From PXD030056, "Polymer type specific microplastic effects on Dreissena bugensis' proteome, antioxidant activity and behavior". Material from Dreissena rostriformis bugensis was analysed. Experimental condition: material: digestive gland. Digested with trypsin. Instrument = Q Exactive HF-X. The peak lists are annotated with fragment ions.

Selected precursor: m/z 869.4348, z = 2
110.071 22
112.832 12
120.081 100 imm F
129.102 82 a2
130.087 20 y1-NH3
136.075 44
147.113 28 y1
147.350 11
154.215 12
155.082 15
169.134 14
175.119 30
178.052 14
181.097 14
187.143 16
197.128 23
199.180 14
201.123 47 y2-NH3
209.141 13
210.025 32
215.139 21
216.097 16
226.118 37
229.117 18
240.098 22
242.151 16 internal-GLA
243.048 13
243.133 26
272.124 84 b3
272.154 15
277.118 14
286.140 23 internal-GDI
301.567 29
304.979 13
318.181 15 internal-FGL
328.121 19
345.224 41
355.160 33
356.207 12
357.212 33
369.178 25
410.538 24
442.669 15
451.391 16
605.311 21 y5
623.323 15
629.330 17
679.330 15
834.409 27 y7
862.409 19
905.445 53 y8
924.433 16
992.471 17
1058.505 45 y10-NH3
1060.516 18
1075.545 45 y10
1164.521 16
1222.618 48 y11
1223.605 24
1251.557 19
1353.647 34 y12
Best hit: VGDIMFGLATQC(cam)VQAK [0.99]
Formula: C75H124N20O23S2
Intensity explained: 43%
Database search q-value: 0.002
Order not shown by the fragments: V1-D3, G7-L8, T10-Q11, C12-A15